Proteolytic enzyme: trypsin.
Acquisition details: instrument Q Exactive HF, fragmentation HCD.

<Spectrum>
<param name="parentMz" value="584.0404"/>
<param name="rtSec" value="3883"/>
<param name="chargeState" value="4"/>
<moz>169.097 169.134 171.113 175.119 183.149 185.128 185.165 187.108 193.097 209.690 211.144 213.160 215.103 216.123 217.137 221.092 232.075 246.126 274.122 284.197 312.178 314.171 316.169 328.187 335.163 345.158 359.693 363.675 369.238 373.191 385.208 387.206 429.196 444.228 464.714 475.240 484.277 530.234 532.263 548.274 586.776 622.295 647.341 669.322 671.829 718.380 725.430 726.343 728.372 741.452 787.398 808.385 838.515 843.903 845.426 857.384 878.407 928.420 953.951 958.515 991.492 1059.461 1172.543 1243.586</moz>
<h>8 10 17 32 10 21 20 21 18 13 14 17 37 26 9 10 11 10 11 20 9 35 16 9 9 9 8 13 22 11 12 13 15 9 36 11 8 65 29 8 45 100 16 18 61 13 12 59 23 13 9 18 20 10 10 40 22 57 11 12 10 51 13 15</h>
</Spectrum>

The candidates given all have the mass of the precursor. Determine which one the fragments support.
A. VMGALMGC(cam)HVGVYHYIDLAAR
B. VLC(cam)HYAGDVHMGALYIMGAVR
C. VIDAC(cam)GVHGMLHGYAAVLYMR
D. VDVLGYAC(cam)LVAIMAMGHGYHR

Option: D; peptide: VDVLGYAC(cam)LVAIMAMGHGYHR.

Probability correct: 0.99
Identified fragments: 171.113 (LG internal); 175.119 (y1); 185.128 (AI internal); 185.165 (VL-CO internal); 187.108 (a2); 193.097 (GY-CO internal); 213.160 (VL internal); 215.103 (b2); 221.092 (GY internal); 232.075 (AC(cam) internal); 246.126 (C(cam)L-CO internal); 274.122 (C(cam)L internal); 284.197 (LVA internal); 312.178 (y2); 314.171 (b3); 316.169 (AIM internal); 328.187 (DVL internal); 335.163 (y5 2+); 345.158 (AC(cam)L internal); 363.675 (y6 2+); 373.191 (C(cam)LV internal); 385.208 (DVLG internal); 387.206 (AIMA internal); 429.196 (y7 2+); 444.228 (AC(cam)LV internal); 464.714 (y8 2+); 475.240 (y3); 484.277 (b5); 530.234 (y9 2+); 532.263 (y4); 586.776 (y10 2+); 622.295 (y11 2+); 647.341 (b6); 669.322 (y5); 671.829 (y12 2+); 718.380 (b7); 726.343 (y6); 728.372 (y13 2+); 808.385 (y14 2+); 843.903 (y15 2+); 857.384 (y7); 878.407 (b8); 928.420 (y8); 953.951 (y17 2+); 991.492 (b9); 1059.461 (y9); 1172.543 (y10); 1243.586 (y11)